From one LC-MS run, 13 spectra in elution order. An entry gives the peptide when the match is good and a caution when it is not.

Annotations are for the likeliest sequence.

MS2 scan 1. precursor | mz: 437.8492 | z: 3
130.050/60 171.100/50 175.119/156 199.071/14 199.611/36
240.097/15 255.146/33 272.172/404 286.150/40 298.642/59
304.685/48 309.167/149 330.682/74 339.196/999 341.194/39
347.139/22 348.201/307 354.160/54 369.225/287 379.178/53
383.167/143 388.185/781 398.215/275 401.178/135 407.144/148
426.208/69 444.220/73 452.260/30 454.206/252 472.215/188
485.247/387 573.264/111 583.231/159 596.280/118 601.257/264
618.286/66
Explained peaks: {"y1 +R": 175.119, "y2 +P": 272.172, "b2 +ER": 286.150, "b3 +D": 401.178, "b4 +A": 472.215, "b5 +E": 601.257, "y2-NH3": 255.146, "y3-H3PO4": 341.194, "y3-H3PO4++": 171.100, "y4-H3PO4": 398.215, "y4-H3PO4++": 199.611, "y5-H3PO4": 485.247, "y6-H2O++": 347.139, "b3-H2O": 383.167, "b4-H2O": 454.206, "a4": 444.220, "a5": 573.264}
Suggested sequence: ERDAEQSGS[Phospho]PR
How sure: 0.99
Competing matches: none
Backbone bonds with an ion: 6 of 10
Measured neutral mass: 1310.526 Da
Order taken from the database: E1-R2, Q6-S9

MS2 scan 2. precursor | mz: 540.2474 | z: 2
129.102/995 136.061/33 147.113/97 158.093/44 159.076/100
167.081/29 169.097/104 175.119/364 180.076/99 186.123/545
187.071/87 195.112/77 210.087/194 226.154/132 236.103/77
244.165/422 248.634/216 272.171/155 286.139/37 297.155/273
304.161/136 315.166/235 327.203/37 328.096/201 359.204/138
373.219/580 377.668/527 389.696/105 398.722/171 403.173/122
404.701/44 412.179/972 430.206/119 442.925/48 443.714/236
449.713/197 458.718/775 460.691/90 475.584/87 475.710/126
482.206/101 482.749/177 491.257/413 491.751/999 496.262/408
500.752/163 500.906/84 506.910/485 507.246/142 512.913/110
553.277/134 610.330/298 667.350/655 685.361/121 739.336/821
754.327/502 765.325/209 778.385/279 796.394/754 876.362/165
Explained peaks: {"y1 +R": 175.119, "y3 +PT": 373.219, "y7": 765.325, "b2 +GK": 186.123, "b3 +E": 315.166, "y1-NH3": 158.093, "y6-H3PO4": 610.330, "y7-H3PO4": 667.350, "y8-H3PO4": 796.394, "y8-H2O": 876.362, "b2-NH3": 169.097, "b3-H2O": 297.155, "precursor-H3PO4++": 491.257}
Suggested sequence: GKEGPGT[Phospho]PTR
How sure: 0.98
Competing matches: none
Backbone bonds with an ion: 4 of 9
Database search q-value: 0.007
Measured neutral mass: 1078.480 Da
Order taken from the database: G1-K2, G4-T7, P8-T9

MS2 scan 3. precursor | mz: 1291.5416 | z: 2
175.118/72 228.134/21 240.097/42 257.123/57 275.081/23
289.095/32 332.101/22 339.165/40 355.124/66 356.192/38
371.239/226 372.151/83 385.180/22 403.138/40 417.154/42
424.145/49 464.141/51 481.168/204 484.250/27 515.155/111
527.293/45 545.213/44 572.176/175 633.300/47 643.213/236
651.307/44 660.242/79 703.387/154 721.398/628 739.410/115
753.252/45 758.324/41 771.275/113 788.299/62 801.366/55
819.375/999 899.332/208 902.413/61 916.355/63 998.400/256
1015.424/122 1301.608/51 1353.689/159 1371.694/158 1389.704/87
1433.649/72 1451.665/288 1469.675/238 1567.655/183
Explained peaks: {"y1 +R": 175.118, "y3 +PV": 371.239, "y7": 819.375, "y15": 1567.655, "b3 +QEN": 372.151, "b6 +C[Carbamidomethyl]GA": 660.242, "b7 +Q": 788.299, "b8 +Q": 916.355, "b9 +V": 1015.424, "y5-H3PO4": 527.293, "y7-H3PO4": 721.398, "y7-H2O": 801.366, "y8-H3PO4": 902.413, "y15-H3PO4": 1469.675, "b2-H2O": 240.097, "b3-NH3": 355.124, "b4-NH3": 515.155, "b5-NH3": 572.176, "b6-NH3": 643.213, "b7-NH3": 771.275, "b8-NH3": 899.332, "b9-NH3": 998.400, "QV internal": 228.134, "QQ internal": 257.123, "NC[Carbamidomethyl] internal": 275.081, "C[Carbamidomethyl]GA internal": 289.095, "NC[Carbamidomethyl]G internal": 332.101, "QQV internal": 356.192, "GAQQ internal": 385.180, "NC[Carbamidomethyl]GA internal": 403.138, "C[Carbamidomethyl]GAQ internal": 417.154}
Suggested sequence: QENC[Carbamidomethyl]GAQQVPAGPGTST[Phospho]PPSS[Phospho]PVR
How sure: 0.75
Competing matches: QENC[Carbamidomethyl]GAQQVPAGPGTST[Phospho]PPS[Phospho]SPVR 0.10; anything else 0.15
Measured neutral mass: 2581.069 Da

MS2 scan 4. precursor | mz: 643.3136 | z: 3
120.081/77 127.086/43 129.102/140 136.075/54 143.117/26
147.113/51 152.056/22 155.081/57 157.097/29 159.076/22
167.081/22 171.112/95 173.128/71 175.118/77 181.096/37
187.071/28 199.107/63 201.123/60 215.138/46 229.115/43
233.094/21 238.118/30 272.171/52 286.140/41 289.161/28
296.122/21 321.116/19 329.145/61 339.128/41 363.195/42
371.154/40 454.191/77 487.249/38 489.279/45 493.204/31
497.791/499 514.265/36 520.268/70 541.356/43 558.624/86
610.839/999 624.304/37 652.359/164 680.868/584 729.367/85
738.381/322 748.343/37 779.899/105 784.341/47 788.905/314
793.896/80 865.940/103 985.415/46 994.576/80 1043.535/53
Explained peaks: {"y1 +R": 175.118, "y2 +P": 272.171, "y4 +LR": 541.356, "y8": 994.576, "y8++": 497.791, "y10++ +PE": 610.839, "b2 +VG": 157.097, "y8-NH3++": 489.279, "y11-H3PO4++": 652.359, "y12-H3PO4++": 680.868, "y13-H3PO4++": 738.381, "y14-H3PO4++": 788.905, "y16-H3PO4++": 865.940, "b15-H3PO4++": 779.899, "a2": 129.102, "GP-CO internal": 127.086, "GP internal": 155.081, "PT-CO internal": 171.112, "PT-H2O internal": 181.096, "PT internal": 199.107, "VE-CO internal": 201.123, "VE internal": 229.115, "GPTD internal": 371.154}
Suggested sequence: VGPTDGT[Phospho]PEPQVELRPR
How sure: 0.99
Competing matches: none
Backbone bonds with an ion: 6 of 16
Measured neutral mass: 1926.919 Da
Order taken from the database: V1-G2, P3-T7, P8-E9, P10-E13, L14-R15

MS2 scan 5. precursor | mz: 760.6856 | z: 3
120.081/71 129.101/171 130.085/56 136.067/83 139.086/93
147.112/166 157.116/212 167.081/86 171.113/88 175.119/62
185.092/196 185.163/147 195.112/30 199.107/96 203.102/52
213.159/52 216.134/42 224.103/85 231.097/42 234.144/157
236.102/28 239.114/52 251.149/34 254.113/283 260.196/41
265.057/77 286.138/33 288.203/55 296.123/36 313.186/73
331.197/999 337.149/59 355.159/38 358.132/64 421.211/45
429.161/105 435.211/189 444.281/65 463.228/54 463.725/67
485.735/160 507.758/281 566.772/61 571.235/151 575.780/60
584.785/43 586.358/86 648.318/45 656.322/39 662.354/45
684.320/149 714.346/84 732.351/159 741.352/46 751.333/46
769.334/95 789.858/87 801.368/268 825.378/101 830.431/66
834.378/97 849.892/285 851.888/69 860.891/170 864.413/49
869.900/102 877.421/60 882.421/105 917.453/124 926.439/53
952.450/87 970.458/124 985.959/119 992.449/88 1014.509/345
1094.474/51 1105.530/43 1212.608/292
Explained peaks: {"y1 +K": 147.112, "y2 +S": 234.144, "y3 +P": 331.197, "y4 +I": 444.281, "y6 +AA": 586.358, "y8 +ED": 830.431, "y9 +S": 917.453, "y10 +P": 1014.509, "y10++": 507.758, "y12 +PT": 1212.608, "b2 +S[Phospho]P": 265.057, "y1-H2O": 129.101, "y1-NH3": 130.085, "y2-H2O": 216.134, "y3-H2O": 313.186, "b2-H3PO4": 167.081, "b3-H3PO4": 254.113, "b4-H3PO4": 355.159, "b7-H3PO4": 732.351, "b8-H3PO4++": 435.211, "b9-H3PO4": 970.458, "b9-H3PO4++": 485.735, "b11-H3PO4++": 584.785, "b14-H3PO4++": 741.352, "b16-H3PO4++": 834.378, "b17-H3PO4++": 869.900, "b18-H3PO4++": 926.439, "TP-CO internal": 171.113, "PS internal": 185.092, "TP internal": 199.107, "TT internal": 203.102, "HT internal": 239.114, "LH internal": 251.149, "PST internal": 286.138, "PSED internal": 429.161, "PSEDAA internal": 571.235}
Suggested sequence: S[Phospho]PSTTYLHTPTPSEDAAIPSK
How sure: 0.75
Competing matches: SPS[Phospho]TTYLHTPTPSEDAAIPSK 0.10; SPSTT[Phospho]YLHTPTPSEDAAIPSK 0.05
Measured neutral mass: 2279.035 Da

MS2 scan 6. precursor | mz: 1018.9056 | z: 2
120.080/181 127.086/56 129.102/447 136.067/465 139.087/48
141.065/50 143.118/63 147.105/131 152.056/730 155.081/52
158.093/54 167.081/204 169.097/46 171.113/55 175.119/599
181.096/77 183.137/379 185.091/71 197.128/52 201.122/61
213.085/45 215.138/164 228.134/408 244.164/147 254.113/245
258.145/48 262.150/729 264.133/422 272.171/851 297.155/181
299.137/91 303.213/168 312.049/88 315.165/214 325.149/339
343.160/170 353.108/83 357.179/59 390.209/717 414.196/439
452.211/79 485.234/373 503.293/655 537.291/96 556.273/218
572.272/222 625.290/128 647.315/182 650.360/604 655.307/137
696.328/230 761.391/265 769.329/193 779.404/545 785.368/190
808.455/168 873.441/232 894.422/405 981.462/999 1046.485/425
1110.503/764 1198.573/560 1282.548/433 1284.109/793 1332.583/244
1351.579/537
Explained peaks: {"y1 +R": 175.119, "y2 +S": 262.150, "y3 +Q": 390.209, "y4 +L": 503.293, "y5 +F": 650.360, "y6 +E": 779.404, "y7 +D": 894.422, "y8 +S": 981.462, "y9 +E": 1110.503, "y11 +GD": 1282.548, "b2 +IN": 228.134, "b3 +S": 315.165, "y1-NH3": 158.093, "y6-H2O": 761.391, "y12-H3PO4": 1351.579, "y14-H3PO4++": 769.329, "b3-H2O": 297.155, "immonium F": 120.080}
Suggested sequence: INSSGES[Phospho]GDESDEFLQSR
How sure: 0.98
Competing matches: none
Backbone bonds with an ion: 12 of 17
Measured neutral mass: 2035.797 Da
Order taken from the database: I1-N2, S4-S7, G8-D9

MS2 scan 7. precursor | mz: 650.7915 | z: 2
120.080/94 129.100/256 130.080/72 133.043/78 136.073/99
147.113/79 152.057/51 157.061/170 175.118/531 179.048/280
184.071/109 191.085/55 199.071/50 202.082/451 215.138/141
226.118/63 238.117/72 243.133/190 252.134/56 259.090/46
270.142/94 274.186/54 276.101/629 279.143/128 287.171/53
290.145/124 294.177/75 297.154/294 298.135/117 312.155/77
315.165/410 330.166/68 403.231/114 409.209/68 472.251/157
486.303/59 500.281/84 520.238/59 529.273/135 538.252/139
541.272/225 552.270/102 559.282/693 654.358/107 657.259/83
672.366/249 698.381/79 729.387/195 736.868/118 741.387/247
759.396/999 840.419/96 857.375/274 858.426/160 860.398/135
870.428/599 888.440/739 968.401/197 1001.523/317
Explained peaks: {"y1 +R": 175.118, "y2 +D": 290.145, "y3 +I": 403.231, "y5 +SS[Phospho]": 657.259, "y7 +SI": 857.375, "b2 +NS": 202.082, "b3 +L": 315.165, "y4-H3PO4": 472.251, "y5-H3PO4": 559.282, "y6-H3PO4": 672.366, "y7-H3PO4": 759.396, "y8-H3PO4": 888.440, "y8-H2O": 968.401, "y9-H3PO4": 1001.523, "b2-H2O": 184.071, "b3-H2O": 297.154, "b3-NH3": 298.135, "a3": 287.171, "LE-CO internal": 215.138, "LE internal": 243.133, "SLE-H2O internal": 312.155, "SLE internal": 330.166}
Suggested sequence: NSLESISS[Phospho]IDR
How sure: 0.90
Competing matches: NSLESIS[Phospho]SIDR 0.05
Backbone bonds with an ion: 7 of 10
Measured neutral mass: 1299.568 Da
Order taken from the database: N1-S2, S5-I6, S7-S8

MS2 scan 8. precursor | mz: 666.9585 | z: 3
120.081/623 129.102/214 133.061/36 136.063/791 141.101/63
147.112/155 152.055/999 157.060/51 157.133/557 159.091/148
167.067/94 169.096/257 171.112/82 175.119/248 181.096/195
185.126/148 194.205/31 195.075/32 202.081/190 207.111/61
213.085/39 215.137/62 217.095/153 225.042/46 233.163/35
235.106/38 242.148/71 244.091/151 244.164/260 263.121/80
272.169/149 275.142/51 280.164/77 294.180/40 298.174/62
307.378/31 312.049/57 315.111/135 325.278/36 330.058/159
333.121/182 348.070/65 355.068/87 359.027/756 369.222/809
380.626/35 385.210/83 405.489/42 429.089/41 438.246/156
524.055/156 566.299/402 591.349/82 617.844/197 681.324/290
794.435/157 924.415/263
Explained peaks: {"y1 +R": 175.119, "y2 +P": 272.169, "y3 +P": 369.222, "b2 +NS": 202.081, "b3 +M": 333.121, "y4-H3PO4": 438.246, "y5-H3PO4": 566.299, "y6-H3PO4": 681.324, "y8-H3PO4": 924.415, "b3-H2O": 315.111, "PTV-H2O internal": 280.164, "PTV internal": 298.174, "immonium F": 120.081}
Suggested sequence: NSMPTVSFLDQDQS[Phospho]PPR
How sure: 0.90
Competing matches: none
Backbone bonds with an ion: 5 of 16
Measured neutral mass: 1997.854 Da
Order taken from the database: N1-S2, P4-S14

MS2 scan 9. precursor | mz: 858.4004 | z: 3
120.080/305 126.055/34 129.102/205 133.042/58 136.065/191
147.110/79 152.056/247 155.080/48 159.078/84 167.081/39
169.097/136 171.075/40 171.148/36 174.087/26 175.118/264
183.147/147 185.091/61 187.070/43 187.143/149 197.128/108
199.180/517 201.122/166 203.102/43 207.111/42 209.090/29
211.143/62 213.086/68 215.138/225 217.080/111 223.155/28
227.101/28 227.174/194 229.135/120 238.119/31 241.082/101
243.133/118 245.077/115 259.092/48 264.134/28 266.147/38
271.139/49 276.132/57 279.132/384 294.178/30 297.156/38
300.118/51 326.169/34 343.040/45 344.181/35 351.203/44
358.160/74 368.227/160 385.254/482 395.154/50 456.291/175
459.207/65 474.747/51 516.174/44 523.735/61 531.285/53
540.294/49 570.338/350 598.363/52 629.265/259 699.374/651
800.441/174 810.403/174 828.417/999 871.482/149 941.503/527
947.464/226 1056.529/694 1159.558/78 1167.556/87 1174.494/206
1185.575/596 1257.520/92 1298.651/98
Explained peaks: {"y1 +R": 175.118, "y3 +PL": 385.254, "y4 +A": 456.291, "y5 +N": 570.338, "y6 +E": 699.374, "y7 +E": 828.417, "y8 +I": 941.503, "y9 +D": 1056.529, "y10 +E": 1185.575, "y11 +L": 1298.651, "b2 +LI": 227.174, "b5 +SQR": 598.363, "b9": 1174.494, "y3-NH3": 368.227, "y7-H2O": 810.403, "y10-H2O": 1167.556, "b8-H3PO4": 947.464, "b10-H2O": 1257.520, "b10-H2O++": 629.265, "a2": 199.180, "AP internal": 169.097, "PL-CO internal": 183.147, "TL-CO internal": 187.143, "TL-H2O internal": 197.128, "IS internal": 201.122, "PL internal": 211.143, "TL internal": 215.138, "ED-CO internal": 217.080, "EE-H2O internal": 241.082, "LE internal": 243.133, "ED internal": 245.077, "EE internal": 259.092, "LET-H2O internal": 326.169, "LET internal": 344.181, "LED internal": 358.160, "TLED internal": 459.207}
Suggested sequence: LISQRS[Phospho]S[Phospho]LETLEDIEENAPLR
How sure: 0.80
Competing matches: LIS[Phospho]QRSS[Phospho]LETLEDIEENAPLR 0.10; LIS[Phospho]QRS[Phospho]SLETLEDIEENAPLR 0.05
Measured neutral mass: 2572.179 Da

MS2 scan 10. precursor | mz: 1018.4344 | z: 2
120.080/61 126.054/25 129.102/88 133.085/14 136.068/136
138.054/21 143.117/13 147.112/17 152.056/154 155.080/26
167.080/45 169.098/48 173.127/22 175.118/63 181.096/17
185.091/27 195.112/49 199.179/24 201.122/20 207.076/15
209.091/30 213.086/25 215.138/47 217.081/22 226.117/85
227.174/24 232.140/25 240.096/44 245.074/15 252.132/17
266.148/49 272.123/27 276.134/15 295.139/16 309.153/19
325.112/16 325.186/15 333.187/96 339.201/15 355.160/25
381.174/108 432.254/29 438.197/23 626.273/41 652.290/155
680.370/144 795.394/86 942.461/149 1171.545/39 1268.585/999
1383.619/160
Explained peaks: {"y1 +R": 175.118, "y2 +G": 232.140, "y3 +T": 333.187, "y4 +V": 432.254, "y6 +FT": 680.370, "y7 +D": 795.394, "y8 +F": 942.461, "y10 +ND": 1171.545, "y11 +P": 1268.585, "y12 +D": 1383.619, "b3 +VGD": 272.123, "b4-H3PO4": 355.160, "a2": 129.102, "SL-CO internal": 173.127, "DP-CO internal": 185.091, "SL internal": 201.122, "DP internal": 213.086, "immonium F": 120.080}
Suggested sequence: VGDT[Phospho]SLDPNDFDFTVTGR
How sure: 0.60
Competing matches: VGDTS[Phospho]LDPNDFDFTVTGR 0.40
Measured neutral mass: 2034.854 Da

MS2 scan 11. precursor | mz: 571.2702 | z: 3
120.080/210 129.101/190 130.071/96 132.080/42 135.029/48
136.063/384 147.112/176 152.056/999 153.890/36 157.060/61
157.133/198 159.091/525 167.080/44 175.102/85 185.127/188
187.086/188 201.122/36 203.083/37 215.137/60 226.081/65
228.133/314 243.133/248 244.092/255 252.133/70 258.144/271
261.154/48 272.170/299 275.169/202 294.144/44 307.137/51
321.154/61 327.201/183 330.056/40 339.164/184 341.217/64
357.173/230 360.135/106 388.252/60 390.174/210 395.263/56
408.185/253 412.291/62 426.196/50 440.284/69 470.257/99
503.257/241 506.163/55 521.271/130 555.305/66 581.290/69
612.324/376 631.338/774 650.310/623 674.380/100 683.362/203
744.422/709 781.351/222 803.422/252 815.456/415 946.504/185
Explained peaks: {"y1 +K": 147.112, "y2 +Q": 275.169, "y3 +L": 388.252, "y5 +EN": 631.338, "y6 +I": 744.422, "y7 +A": 815.456, "y8 +M": 946.504, "y1-H2O": 129.101, "y2-NH3": 258.144, "b2-H3PO4": 157.060, "b5-H3PO4": 426.196, "b5-H2O": 506.163, "IEN-H2O internal": 339.164, "IEN internal": 357.173, "IENL internal": 470.257}
Suggested sequence: SS[Phospho]PATLEMAIENLQK
How sure: 0.70
Competing matches: S[Phospho]SPATLEMAIENLQK 0.20
Measured neutral mass: 1710.789 Da

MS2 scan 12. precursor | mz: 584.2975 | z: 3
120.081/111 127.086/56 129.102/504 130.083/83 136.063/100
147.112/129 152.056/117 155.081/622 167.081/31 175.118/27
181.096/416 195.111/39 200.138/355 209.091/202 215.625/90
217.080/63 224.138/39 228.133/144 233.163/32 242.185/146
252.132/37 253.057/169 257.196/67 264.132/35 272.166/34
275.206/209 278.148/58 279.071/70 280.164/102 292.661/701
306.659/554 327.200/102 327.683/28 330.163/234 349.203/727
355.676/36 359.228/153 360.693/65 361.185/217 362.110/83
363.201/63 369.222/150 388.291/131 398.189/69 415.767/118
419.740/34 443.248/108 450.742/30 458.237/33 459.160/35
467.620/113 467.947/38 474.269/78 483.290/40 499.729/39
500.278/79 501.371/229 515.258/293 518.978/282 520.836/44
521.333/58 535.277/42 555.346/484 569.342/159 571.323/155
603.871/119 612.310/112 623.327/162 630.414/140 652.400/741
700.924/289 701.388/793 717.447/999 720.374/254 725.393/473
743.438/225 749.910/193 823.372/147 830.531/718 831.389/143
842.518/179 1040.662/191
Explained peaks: {"y1 +K": 147.112, "y2 +K": 275.206, "y3 +L": 388.291, "y4 +L": 501.371, "y5 +E": 630.414, "y6 +S": 717.447, "y6++": 359.228, "y7 +L": 830.531, "y7++": 415.767, "y9 +PL": 1040.662, "y9++": 520.836, "y12++ +PPS[Phospho]": 701.388, "y13++ +P": 749.910, "y13+++": 500.278, "b2 +AT[Phospho]": 253.057, "y1-H2O": 129.102, "y1-NH3": 130.083, "y2-H2O": 257.196, "y10-H3PO4++": 555.346, "y11-H3PO4++": 603.871, "y12-H3PO4++": 652.400, "y13-H3PO4++": 700.924, "b2-H3PO4": 155.081, "b3-H3PO4": 252.132, "b8-H3PO4": 823.372, "PP internal": 195.111, "SE internal": 217.080, "LK internal": 242.185, "T[Phospho]P internal": 279.071, "LSE internal": 330.163, "PPS[Phospho] internal": 362.110, "LLSE internal": 443.248, "PPPS[Phospho] internal": 459.160}
Suggested sequence: AT[Phospho]PPPS[Phospho]PLLSELLKK
How sure: 0.99
Competing matches: none
Backbone bonds with an ion: 10 of 14
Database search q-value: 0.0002
Measured neutral mass: 1749.871 Da
Order taken from the database: A1-T2, P4-S6, P7-L8

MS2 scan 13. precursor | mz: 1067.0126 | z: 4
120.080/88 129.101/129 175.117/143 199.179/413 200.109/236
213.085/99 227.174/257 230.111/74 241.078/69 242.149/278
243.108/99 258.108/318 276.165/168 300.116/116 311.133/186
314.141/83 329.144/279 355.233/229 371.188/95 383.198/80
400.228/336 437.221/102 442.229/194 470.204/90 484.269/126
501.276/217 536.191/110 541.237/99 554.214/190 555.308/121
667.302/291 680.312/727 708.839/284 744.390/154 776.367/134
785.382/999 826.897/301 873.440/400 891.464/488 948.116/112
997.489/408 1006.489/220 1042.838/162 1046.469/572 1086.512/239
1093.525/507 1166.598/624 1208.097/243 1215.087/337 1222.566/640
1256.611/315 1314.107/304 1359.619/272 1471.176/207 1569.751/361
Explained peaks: {"y1 +R": 175.117, "y3 +PQ": 400.228, "y4 +T": 501.276, "y7 +SGV": 744.390, "y8 +F": 891.464, "y9 +D": 1006.489, "y10 +S": 1093.525, "y11 +E": 1222.566, "y12 +H": 1359.619, "y12++": 680.312, "y14 +PL": 1569.751, "y14++": 785.382, "y19++": 1046.469, "b2 +IL": 227.174, "b3 +Q": 355.233, "b4 +E": 484.269, "b5 +A": 555.308, "y3-NH3": 383.198, "y8-H2O": 873.440, "y14-H2O++": 776.367, "y15-H3PO4++": 826.897, "y19-H3PO4++": 997.489, "y22-H3PO4++": 1166.598, "a2": 199.179, "QE-CO internal": 230.111, "LQ internal": 242.149, "QN internal": 243.108, "QE internal": 258.108, "QEA-H2O internal": 311.133, "QEA internal": 329.144, "LQE internal": 371.188, "LQEA internal": 442.229, "immonium F": 120.080}
Suggested sequence: ILQEAQNLMALTNVDT[Phospho]PLKGGLNT[Phospho]PLHESDFSGVTPQR
How sure: 0.60
Competing matches: ILQEAQNLMALT[Phospho]NVDTPLKGGLNT[Phospho]PLHESDFSGVTPQR 0.25
Measured neutral mass: 4264.021 Da

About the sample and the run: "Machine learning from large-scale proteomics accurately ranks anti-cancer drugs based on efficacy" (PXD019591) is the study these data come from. Organism: Homo sapiens. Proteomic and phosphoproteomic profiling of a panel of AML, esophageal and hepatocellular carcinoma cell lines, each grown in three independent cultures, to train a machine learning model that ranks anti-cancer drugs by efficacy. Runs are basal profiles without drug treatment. The sample: material: cancer cell line. Protease: trypsin. The data come from Q Exactive Plus.